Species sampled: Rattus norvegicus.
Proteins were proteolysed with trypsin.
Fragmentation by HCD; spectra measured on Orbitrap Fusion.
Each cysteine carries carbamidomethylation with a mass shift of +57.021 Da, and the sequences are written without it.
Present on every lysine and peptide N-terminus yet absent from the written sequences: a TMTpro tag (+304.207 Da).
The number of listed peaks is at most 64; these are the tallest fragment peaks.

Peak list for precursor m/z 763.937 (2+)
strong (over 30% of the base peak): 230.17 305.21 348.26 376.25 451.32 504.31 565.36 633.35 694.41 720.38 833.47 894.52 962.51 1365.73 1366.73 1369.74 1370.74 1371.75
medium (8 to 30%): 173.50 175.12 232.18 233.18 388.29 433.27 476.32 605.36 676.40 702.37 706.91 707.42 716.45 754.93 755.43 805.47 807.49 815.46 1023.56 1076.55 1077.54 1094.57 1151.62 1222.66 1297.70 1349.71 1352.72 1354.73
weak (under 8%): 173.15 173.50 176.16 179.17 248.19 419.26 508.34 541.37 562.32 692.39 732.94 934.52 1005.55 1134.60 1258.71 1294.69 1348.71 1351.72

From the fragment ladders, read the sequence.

In neutral form, the 2+ precursor at m/z 763.937 has a mass of 1525.859 Da.

We read the y series from the C-terminus, starting from water plus a proton (19.018):
y1 451.32: +432.30 = K(+304.21)
y2 565.36: +114.04 = N
y3 694.41: +129.05 = E
y4 807.49: +113.08 = L/I
y5 894.52: +87.03 = S
y6 1023.56: +129.04 = E
y7 1151.62: +128.06 = Q
Between the last y ion and the whole peptide (MH+): 375.25 = A with the terminal +304.21

The b-ion series, read from the N-terminus, with a start of 1.007 (one proton):
b1 376.25: +375.24 = A with the terminal +304.21
b2 504.31: +128.06 = Q
b3 633.35: +129.04 = E
b4 720.38: +87.03 = S
b5 833.47: +113.09 = L/I
b6 962.51: +129.04 = E
b7 1076.55: +114.04 = N
The whole peptide (MH+ - H2O) lies 432.31 above the last b ion, matching K(+304.21)

Calculated mass 1525.860 Da; matched peptide AQESLENK. The mass differences alone cannot distinguish L from I.

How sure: secure
Fragment ions: b1+ 376.25 | intact tag 305.21 | y2+ 565.36 | y1+ 451.32 | b4+ 720.38 | b3+ 633.35 | b6+ 962.51 | b2+ 504.31 | y5+ 894.52 | b5+ 833.47 | y3+ 694.41 | a1+ 348.26 | b7+ 1076.55 | y4+ 807.49 | y7+ 1151.62 | p-NH3++ 755.43 | a5+ 805.47 | y6+ 1023.56 | a3+ 605.36 | b4-H2O+ 702.37 | p-H2O++ 754.93 | a2+ 476.32 | b5-H2O+ 815.46 | y3-H2O+ 676.40 | a6+ 934.52 | a4+ 692.39 | y7-NH3+ 1134.60 | y6-H2O+ 1005.55